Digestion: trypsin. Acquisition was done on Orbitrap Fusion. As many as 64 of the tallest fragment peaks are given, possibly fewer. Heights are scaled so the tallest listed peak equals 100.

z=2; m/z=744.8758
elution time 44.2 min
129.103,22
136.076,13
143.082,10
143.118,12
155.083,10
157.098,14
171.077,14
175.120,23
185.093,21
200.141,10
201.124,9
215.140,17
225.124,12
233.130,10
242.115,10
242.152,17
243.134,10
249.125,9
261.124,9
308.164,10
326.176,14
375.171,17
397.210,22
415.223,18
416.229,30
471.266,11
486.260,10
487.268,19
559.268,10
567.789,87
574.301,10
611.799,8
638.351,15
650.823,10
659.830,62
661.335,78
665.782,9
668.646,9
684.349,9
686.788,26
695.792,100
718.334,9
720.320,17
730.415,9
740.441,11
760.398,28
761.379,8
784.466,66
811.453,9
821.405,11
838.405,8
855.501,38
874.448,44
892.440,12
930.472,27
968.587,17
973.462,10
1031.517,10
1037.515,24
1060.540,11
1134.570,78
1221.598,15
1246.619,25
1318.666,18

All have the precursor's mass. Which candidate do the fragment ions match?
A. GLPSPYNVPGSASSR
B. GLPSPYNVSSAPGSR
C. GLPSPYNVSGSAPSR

GLPSPYNVSSAPGSR, labeled B.

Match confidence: very high
Labelled peaks: 136.076 imm Y, 143.118 a2, 155.083 internal PG, 157.098 internal PS-CO, 175.120 y1, 185.093 internal PS, 233.130 internal PY-CO, 242.115 internal PGS, 261.124 internal PY, 375.171 internal PYN, 416.229 y4, 487.268 y5, 567.789 y11++, 574.301 y6, 650.823 y13-H2O++, 659.830 y13++, 661.335 y7, 760.398 y8, 874.448 y9, 1037.515 y10, 1134.570 y11, 1221.598 y12